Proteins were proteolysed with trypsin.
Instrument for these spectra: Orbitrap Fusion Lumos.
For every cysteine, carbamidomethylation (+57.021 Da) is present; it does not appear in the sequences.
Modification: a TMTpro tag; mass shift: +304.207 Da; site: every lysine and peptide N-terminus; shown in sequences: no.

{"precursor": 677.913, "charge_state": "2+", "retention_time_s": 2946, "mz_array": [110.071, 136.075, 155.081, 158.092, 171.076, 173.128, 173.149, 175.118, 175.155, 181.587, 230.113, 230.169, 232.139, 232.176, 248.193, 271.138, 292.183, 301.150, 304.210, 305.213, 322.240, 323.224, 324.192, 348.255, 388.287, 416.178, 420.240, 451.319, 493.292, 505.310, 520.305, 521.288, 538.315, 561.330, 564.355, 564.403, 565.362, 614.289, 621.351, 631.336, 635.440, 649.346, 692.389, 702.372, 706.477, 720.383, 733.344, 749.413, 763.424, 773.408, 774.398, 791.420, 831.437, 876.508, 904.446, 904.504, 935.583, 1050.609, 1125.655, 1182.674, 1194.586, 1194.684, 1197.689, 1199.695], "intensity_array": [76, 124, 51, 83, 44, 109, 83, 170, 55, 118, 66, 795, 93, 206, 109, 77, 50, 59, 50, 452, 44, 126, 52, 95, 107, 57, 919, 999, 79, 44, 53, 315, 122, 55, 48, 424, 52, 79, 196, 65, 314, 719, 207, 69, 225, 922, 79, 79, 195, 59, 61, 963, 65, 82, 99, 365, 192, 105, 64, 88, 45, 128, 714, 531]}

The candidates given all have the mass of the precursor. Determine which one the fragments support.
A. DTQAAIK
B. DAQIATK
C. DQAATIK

DTQAAIK (A). Matching b and y ions: 11 for A, 4 for B and 6 for C.

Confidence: near certain
Labelled peaks: y1 451.319, b5 791.420, b4 720.383, b1 420.240, b3 649.346, whole tag 305.213, y2 564.403, b6 904.504, b2 521.288, y3 635.440, y4 706.477, a4 692.389, a3 621.351, a5 763.424, y6 935.583, a6 876.508, a2 493.292, internal QAA 271.138, b4-H2O 702.372, internal TQ 230.113, b3-H2O 631.336, b5-NH3 774.398, b5-H2O 773.408, internal TQA 301.150